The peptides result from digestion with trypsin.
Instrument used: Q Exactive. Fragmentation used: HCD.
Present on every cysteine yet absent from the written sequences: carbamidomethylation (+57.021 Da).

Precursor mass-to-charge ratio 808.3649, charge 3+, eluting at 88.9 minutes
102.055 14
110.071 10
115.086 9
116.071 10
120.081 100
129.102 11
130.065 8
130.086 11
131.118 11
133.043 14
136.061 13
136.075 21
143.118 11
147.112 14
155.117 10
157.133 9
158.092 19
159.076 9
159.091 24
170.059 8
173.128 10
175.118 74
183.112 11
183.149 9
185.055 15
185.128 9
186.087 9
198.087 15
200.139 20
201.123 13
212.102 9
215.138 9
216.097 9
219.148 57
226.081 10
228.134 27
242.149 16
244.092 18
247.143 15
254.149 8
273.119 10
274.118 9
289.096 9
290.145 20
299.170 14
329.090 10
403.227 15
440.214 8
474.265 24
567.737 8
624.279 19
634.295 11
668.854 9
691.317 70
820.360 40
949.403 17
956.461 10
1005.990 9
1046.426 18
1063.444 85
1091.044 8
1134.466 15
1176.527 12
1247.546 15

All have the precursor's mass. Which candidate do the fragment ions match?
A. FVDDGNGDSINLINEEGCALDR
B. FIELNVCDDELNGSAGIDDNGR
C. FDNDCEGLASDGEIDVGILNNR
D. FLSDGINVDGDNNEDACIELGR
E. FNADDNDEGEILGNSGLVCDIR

Answer A: FVDDGNGDSINLINEEGCALDR. The counts of b and y ions that match are 13 for A, 1 for B, 1 for C, 4 for D and 2 for E.

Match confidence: very strong
Explained peaks:
mz,ion
102.06,Imm-E
120.08,Imm-F
133.04,Imm-C(cam)
157.13,AL-CO internal
158.09,y1-NH3
173.13,SI-CO internal
175.12,y1
183.11,SI-H2O internal
185.13,AL internal
200.14,IN-CO internal
201.12,SI internal
216.10,NE-CO internal
219.15,a2
226.08,NE-H2O internal
228.13,IN internal
244.09,NE internal
247.14,b2
273.12,y2-NH3
289.10,GCA internal
290.15,y2
403.23,y3
474.27,y4
634.30,y5
691.32,y6
820.36,y7
949.40,y8
1046.43,y9-NH3
1063.44,y9
1134.47,b11
1176.53,y10
1247.55,b12